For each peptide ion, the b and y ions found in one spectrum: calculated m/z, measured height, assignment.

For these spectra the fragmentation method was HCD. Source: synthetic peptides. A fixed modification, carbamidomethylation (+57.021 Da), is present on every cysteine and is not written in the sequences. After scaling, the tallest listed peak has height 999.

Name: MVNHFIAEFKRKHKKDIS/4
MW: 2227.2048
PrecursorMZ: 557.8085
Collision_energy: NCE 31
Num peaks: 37
106.050 182 y1
110.071 82 imm. H
219.134 55 y2
231.116 172 b2
315.147 47 b5^2+
345.159 29 b3
364.208 45 y6^2+
407.207 19 b7^2+
429.595 197 y10^3+
462.256 84 y4
472.609 25 y11^3+
482.218 78 b4
496.288 105 y12^3+
501.275 17 b12^3+
506.307 27 y8^2+
533.982 46 y13^3+
546.961 37 b13^3+
570.354 77 y9^2+
583.005 82 y14^3+
590.351 52 y5
628.692 420 y15^3+
629.286 93 b5
632.358 171 b15^3+
643.888 236 y10^2+
666.706 999 y16^3+
670.700 118 b16^3+
687.361 31 b11^2+
699.729 843 y17^3+
708.395 336 b17^3+
708.410 336 y11^2+
727.410 29 y6
742.370 65 b6
743.928 520 y12^2+
800.470 189 y13^2+
813.408 49 b7
874.004 290 y14^2+
948.033 22 b15^2+

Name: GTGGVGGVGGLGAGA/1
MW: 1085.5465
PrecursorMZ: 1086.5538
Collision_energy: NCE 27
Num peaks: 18
275.135 168 y4
372.188 148 b5
388.219 106 y5
445.241 266 y6
486.231 117 b7
502.262 922 y7
585.299 366 b8
601.330 319 y8
658.352 390 y9
699.342 156 b10
715.373 999 y10
812.426 493 b11
814.442 125 y11
869.448 350 b12
871.463 156 y12
928.485 442 y13
940.485 622 b13
997.506 291 b14

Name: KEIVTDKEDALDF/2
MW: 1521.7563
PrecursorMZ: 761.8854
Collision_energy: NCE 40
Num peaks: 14
166.086 927 y1
258.145 999 b2
281.113 585 y2
371.229 716 b3
470.297 428 b4
529.772 73 b9^2+
571.345 148 b5
686.372 464 b6
814.467 125 b7
837.399 43 y7
943.509 88 b8
1058.536 89 b9
1129.573 71 b10
1242.658 57 b11

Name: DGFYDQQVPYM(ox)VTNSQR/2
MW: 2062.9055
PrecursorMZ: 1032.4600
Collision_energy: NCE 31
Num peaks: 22
173.056 12 b2
175.119 65 y1
303.178 35 y2
320.124 317 b3
390.210 74 y3
483.187 89 b4
504.252 78 y4
556.264 37 y9^2+
598.214 74 b5
605.300 171 y5
605.798 7 y10^2+
704.369 113 y6
726.273 83 b6
851.404 45 y7
854.332 103 b7
953.400 64 b8
1014.467 30 y8
1111.520 999 y9
1210.589 141 y10
1338.647 66 y11
1466.706 18 y12
1581.733 22 y13

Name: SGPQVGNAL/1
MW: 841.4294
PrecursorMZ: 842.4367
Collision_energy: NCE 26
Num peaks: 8
242.114 42 b3
370.172 420 b4
469.241 999 b5
473.272 328 y5
526.262 220 b6
640.305 190 b7
698.383 565 y7
711.342 722 b8

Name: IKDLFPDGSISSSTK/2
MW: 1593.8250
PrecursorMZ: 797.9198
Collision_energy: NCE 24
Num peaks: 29
147.113 20 y1
242.186 130 b2
248.160 20 y2
335.193 14 y3
357.213 122 b3
422.225 17 y4
470.297 104 b4
489.741 5 y10^2+
509.257 39 y5
563.275 6 y11^2+
617.366 433 b5
622.341 10 y6
709.373 11 y7
714.419 11 b6
741.378 134 y14^2+
766.394 106 y8
829.445 42 b7
881.421 34 y9
886.467 5 b8
973.499 4 b9
978.474 999 y10
1086.583 9 b10
1125.542 246 y11
1238.626 65 y12
1260.647 4 b12
1347.679 3 b13
1353.653 217 y13
1448.727 8 b14
1481.748 4 y14

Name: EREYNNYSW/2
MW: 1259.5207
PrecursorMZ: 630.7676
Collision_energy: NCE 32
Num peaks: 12
205.097 714 y1
286.151 45 b2
292.129 589 y2
403.675 89 b6^2+
415.194 45 b3
485.207 65 b7^2+
528.723 23 b8^2+
578.257 72 b4
692.300 248 b5
806.343 999 b6
969.406 436 b7
1056.438 426 b8

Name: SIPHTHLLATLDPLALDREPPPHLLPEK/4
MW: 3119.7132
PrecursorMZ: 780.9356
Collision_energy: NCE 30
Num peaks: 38
147.113 204 y1
187.108 35 y3^2+
201.123 296 b2
225.119 35 b6^3+
298.176 43 b3
337.174 80 b6^2+
373.208 608 y3
393.716 286 b7^2+
450.259 309 b8^2+
465.774 48 y8^2+
485.777 268 b9^2+
486.292 305 y4
514.288 208 y13^3+
514.300 208 y9^2+
536.301 247 b10^2+
592.843 59 b11^2+
599.376 49 y5
608.012 541 y16^3+
646.355 69 y17^3+
650.356 237 b12^2+
673.342 166 b6
698.883 57 b13^2+
714.386 100 y12^2+
741.411 352 y20^3+
786.426 233 b7
806.446 174 y14^2+
862.988 115 y15^2+
911.515 999 y16^2+
941.855 71 y25^3+
969.028 430 y17^2+
970.547 132 b9
974.206 185 y26^3+
1025.570 184 y18^2+
1047.571 95 b19^2+
1071.595 119 b10
1076.094 255 y19^2+
1111.613 380 y20^2+
1299.706 131 b12

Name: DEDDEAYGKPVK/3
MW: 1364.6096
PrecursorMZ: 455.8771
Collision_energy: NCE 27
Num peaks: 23
147.113 126 y1
172.121 7 y3^2+
236.168 4 y4^2+
245.077 413 b2
246.181 20 y2
264.679 72 y5^2+
343.234 272 y3
346.211 145 y6^2+
360.104 230 b3
381.729 183 y7^2+
446.250 147 y8^2+
471.329 27 y4
475.131 20 b4
503.764 276 y9^2+
528.350 300 y5
561.277 999 y10^2+
604.173 18 b5
625.799 56 y11^2+
675.210 12 b6
691.414 268 y6
762.451 172 y7
891.493 40 y8
1006.520 4 y9

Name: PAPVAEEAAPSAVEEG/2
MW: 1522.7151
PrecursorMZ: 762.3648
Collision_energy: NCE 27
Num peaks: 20
169.097 58 b2
205.082 122 y2
266.150 31 b3
334.124 154 y3
365.218 178 b4
433.193 65 y4
436.255 112 b5
504.230 12 y5
565.298 249 b6
688.315 862 y7
694.341 208 b7
759.352 161 y8
765.378 380 b8
830.389 24 y9
836.415 999 b9
933.468 19 b10
1020.500 65 b11
1091.537 305 b12
1190.605 188 b13
1319.648 123 b14

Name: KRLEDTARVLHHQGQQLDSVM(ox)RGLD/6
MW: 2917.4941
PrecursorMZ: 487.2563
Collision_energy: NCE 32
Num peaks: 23
134.045 442 y1
304.147 37 y5^2+
321.682 30 b5^2+
353.681 35 y6^2+
460.251 177 y4
486.276 92 b12^3+
528.962 234 b13^3+
547.969 242 b14^3+
575.282 88 y10^2+
590.655 999 b15^3+
591.851 65 b10^2+
607.287 733 y5
633.342 768 b16^3+
642.357 193 b5
660.381 383 b11^2+
671.036 87 b17^3+
706.355 83 y6
709.379 278 b18^3+
728.910 181 b12^2+
792.940 42 b13^2+
793.387 156 y7
885.480 53 b15^2+
908.414 61 y8